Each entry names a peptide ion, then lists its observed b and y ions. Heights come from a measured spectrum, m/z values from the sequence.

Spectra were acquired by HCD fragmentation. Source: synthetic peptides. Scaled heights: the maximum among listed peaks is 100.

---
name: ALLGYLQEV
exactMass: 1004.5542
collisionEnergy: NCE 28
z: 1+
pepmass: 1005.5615
mz: [118.09, 185.13, 247.13, 298.21, 355.23, 375.19, 488.27, 518.30, 631.38, 651.33, 708.36, 759.44, 821.44, 888.48]
intensity: [7, 9, 4, 9, 26, 23, 16, 100, 38, 6, 6, 24, 13, 28]
ion: ["y1", "b2", "y2", "b3", "b4", "y3", "y4", "b5", "b6", "y5", "y6", "b7", "y7", "b8"]

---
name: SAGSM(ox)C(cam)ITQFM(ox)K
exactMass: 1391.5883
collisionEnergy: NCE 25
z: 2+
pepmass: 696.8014
mz: [147.11, 159.08, 216.10, 294.15, 303.13, 441.22, 450.17, 545.74, 569.28, 589.26, 610.20, 617.77, 653.29, 670.32, 723.28, 783.41, 824.33, 943.44, 952.39, 1090.47, 1099.45, 1177.51, 1234.53, 1246.49]
intensity: [21, 14, 8, 27, 11, 49, 10, 30, 32, 24, 5, 100, 23, 92, 19, 23, 8, 57, 16, 21, 5, 5, 19, 8]
ion: ["y1", "b2", "b3", "y2", "b4", "y3", "b5", "y8^2", "y4", "y9^2", "b6", "y10^2", "y11^2", "y5", "b7", "y6", "b8", "y7", "b9", "y8", "b10", "y9", "y10", "b11"]

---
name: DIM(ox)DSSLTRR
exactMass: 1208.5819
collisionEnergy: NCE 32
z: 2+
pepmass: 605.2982
mz: [175.12, 229.12, 316.70, 331.22, 360.21, 376.15, 417.73, 432.27, 491.18, 491.24, 547.78, 632.38, 719.42, 834.44, 981.48, 1035.48]
intensity: [20, 12, 2, 1, 100, 5, 8, 2, 2, 10, 34, 2, 6, 4, 1, 4]
ion: ["y1", "b2", "y5^2", "y2", "y6^2", "b3", "y7^2", "y3", "b4", "y8^2", "y9^2", "y5", "y6", "y7", "y8", "b9"]